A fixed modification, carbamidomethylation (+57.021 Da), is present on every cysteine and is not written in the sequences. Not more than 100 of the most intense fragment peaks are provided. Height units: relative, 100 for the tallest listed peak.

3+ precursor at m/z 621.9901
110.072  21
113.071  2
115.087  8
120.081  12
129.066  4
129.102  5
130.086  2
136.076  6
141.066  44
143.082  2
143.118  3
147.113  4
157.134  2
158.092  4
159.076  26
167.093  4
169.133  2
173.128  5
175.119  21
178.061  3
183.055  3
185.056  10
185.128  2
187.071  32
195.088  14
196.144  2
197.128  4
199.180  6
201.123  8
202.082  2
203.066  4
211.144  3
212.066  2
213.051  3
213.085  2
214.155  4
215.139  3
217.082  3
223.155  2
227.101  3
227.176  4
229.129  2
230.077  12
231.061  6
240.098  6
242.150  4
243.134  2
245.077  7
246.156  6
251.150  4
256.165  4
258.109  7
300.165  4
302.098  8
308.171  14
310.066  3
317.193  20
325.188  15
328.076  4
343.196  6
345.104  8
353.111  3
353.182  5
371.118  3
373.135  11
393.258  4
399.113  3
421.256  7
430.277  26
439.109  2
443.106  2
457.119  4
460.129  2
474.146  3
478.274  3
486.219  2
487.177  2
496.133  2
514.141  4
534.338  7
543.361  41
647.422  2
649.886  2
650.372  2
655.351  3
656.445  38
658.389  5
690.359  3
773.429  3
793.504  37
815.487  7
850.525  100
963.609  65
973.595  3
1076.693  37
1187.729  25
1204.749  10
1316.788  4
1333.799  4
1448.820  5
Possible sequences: {"ADDNDEQLLGHLLIAAR": "99%"}
Mods: none
Elemental formula: C79H130N24O28
Error: -0.1 ppm
Share of listed intensity explained: 76%
Bonds covered: 15 of 16
Observed mass: 1862.948 Da
Matched peaks: 175.12 [y1], 246.16 [y2], 317.19 [y3], 430.28 [y4], 543.36 [y5], 656.45 [y6], 793.50 [y7], 850.53 [y8], 963.61 [y9], 1076.69 [y10], 1204.75 [y11], 1333.80 [y12], 1448.82 [y13], 187.07 [b2], 302.10 [b3], 158.09 [y1-NH3], 229.13 [y2-NH3], 300.17 [y3-NH3], 1187.73 [y11-NH3], 658.39 [y12-H2O²⁺], 773.43 [y14-NH3²⁺], 399.11 [b4-NH3], 514.14 [b5-NH3], 159.08 [a2], 115.09 [int. AA-CO], 143.08 [int. AA], 157.13 [int. IA-CO], 167.09 [int. GH-CO], 185.13 [int. IA], 195.09 [int. GH], 199.18 [int. LL-CO], 202.08 [int. DN-CO], 203.07 [int. DD-CO], 214.16 [int. QL-CO], 217.08 [int. DE-CO], 223.16 [int. HL-CO], 227.18 [int. LL], 230.08 [int. DN], 231.06 [int. DD], 240.10 [int. EQ-H2O], 242.15 [int. QL], 245.08 [int. DE], 251.15 [int. HL], 256.17 [int. IAA], 258.11 [int. EQ], 308.17 [int. LGH], 345.10 [int. DDN], 373.14 [int. DEQ], 421.26 [int. LLGH], 460.13 [int. DDND], 474.15 [int. DNDE], 486.22 [int. DEQL], 487.18 [int. NDEQ], 110.07 [immonium H]

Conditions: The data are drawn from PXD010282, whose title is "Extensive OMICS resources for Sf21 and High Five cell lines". The study covers Spodoptera frugiperda and Trichoplusia ni. Sample details: strain: Sf21; material: cells; extract: tryptic peptides, high pH reversed-phase prefractionated; method: MaxQuant Andromeda peak list, HCD FTMS. The peptides result from digestion with trypsin. The peak lists were processed by MaxQuant, which moves fragments of known charge to their 1+ m/z.